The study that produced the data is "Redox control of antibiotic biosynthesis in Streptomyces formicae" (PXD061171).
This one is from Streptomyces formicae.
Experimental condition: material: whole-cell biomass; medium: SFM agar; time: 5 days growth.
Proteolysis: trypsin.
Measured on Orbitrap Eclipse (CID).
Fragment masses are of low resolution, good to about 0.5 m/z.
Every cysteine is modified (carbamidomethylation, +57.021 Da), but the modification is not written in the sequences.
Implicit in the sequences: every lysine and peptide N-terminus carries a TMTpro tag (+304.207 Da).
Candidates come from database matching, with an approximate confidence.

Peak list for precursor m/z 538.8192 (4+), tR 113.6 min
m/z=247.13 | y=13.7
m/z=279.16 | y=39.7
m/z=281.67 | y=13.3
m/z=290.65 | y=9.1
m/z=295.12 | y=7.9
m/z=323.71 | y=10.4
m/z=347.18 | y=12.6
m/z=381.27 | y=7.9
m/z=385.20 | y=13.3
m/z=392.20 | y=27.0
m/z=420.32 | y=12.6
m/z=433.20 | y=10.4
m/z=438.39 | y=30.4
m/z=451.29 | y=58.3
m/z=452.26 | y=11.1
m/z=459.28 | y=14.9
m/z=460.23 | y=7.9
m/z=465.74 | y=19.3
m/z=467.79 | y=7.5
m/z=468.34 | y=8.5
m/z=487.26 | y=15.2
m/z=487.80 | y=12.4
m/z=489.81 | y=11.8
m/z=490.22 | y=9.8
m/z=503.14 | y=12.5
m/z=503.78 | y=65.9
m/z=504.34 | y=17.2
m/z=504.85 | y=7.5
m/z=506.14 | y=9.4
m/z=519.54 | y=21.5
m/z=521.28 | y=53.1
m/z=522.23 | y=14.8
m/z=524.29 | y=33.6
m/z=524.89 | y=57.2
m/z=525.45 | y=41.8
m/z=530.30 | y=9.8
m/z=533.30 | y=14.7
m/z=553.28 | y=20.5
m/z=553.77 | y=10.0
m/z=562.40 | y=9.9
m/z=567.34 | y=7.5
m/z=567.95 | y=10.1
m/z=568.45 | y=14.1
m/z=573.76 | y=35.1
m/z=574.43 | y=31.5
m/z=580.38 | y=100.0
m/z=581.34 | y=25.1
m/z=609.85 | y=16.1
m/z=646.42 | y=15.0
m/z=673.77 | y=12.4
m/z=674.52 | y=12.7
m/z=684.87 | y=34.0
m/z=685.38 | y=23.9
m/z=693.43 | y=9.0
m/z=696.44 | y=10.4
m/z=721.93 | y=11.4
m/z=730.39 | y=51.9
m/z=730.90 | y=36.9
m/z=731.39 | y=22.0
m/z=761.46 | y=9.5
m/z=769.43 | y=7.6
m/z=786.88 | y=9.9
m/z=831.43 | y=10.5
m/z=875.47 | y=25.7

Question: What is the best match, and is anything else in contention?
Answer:
  DILDNMVLQLLEK	99%

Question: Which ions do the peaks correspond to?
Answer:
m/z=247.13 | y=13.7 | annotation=none
m/z=279.16 | y=39.7 | annotation=none
m/z=281.67 | y=13.3 | annotation=none
m/z=290.65 | y=9.1 | annotation=none
m/z=295.12 | y=7.9 | annotation=none
m/z=323.71 | y=10.4 | annotation=none
m/z=347.18 | y=12.6 | annotation=none
m/z=381.27 | y=7.9 | annotation=b4^2
m/z=385.20 | y=13.3 | annotation=none
m/z=392.20 | y=27.0 | annotation=a1
m/z=420.32 | y=12.6 | annotation=b1
m/z=433.20 | y=10.4 | annotation=none
m/z=438.39 | y=30.4 | annotation=none
m/z=451.29 | y=58.3 | annotation=y1
m/z=452.26 | y=11.1 | annotation=y1 iso1
m/z=459.28 | y=14.9 | annotation=none
m/z=460.23 | y=7.9 | annotation=none
m/z=465.74 | y=19.3 | annotation=none
m/z=467.79 | y=7.5 | annotation=y5^2
m/z=468.34 | y=8.5 | annotation=none
m/z=487.26 | y=15.2 | annotation=none
m/z=487.80 | y=12.4 | annotation=none
m/z=489.81 | y=11.8 | annotation=none
m/z=490.22 | y=9.8 | annotation=none
m/z=503.14 | y=12.5 | annotation=none
m/z=503.78 | y=65.9 | annotation=b6^2
m/z=504.34 | y=17.2 | annotation=none
m/z=504.85 | y=7.5 | annotation=none
m/z=506.14 | y=9.4 | annotation=none
m/z=519.54 | y=21.5 | annotation=none
m/z=521.28 | y=53.1 | annotation=none
m/z=522.23 | y=14.8 | annotation=none
m/z=524.29 | y=33.6 | annotation=y6^2
m/z=524.89 | y=57.2 | annotation=none
m/z=525.45 | y=41.8 | annotation=none
m/z=530.30 | y=9.8 | annotation=none
m/z=533.30 | y=14.7 | annotation=b2
m/z=553.28 | y=20.5 | annotation=b7^2
m/z=553.77 | y=10.0 | annotation=none
m/z=562.40 | y=9.9 | annotation=none
m/z=567.34 | y=7.5 | annotation=none
m/z=567.95 | y=10.1 | annotation=none
m/z=568.45 | y=14.1 | annotation=none
m/z=573.76 | y=35.1 | annotation=y7^2
m/z=574.43 | y=31.5 | annotation=none
m/z=580.38 | y=100.0 | annotation=y2
m/z=581.34 | y=25.1 | annotation=y2 iso1
m/z=609.85 | y=16.1 | annotation=b8^2
m/z=646.42 | y=15.0 | annotation=b3
m/z=673.77 | y=12.4 | annotation=b9^2
m/z=674.52 | y=12.7 | annotation=none
m/z=684.87 | y=34.0 | annotation=none
m/z=685.38 | y=23.9 | annotation=none
m/z=693.43 | y=9.0 | annotation=y3
m/z=696.44 | y=10.4 | annotation=y9^2
m/z=721.93 | y=11.4 | annotation=none
m/z=730.39 | y=51.9 | annotation=b10^2
m/z=730.90 | y=36.9 | annotation=none
m/z=731.39 | y=22.0 | annotation=none
m/z=761.46 | y=9.5 | annotation=b4
m/z=769.43 | y=7.6 | annotation=none
m/z=786.88 | y=9.9 | annotation=b11^2
m/z=831.43 | y=10.5 | annotation=none
m/z=875.47 | y=25.7 | annotation=b5

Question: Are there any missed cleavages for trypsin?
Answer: It has none.

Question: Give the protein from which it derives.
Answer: ATP-dependent zinc metalloprotease FtsH (ftsH, A0A291QCN8), residues 575 to 587.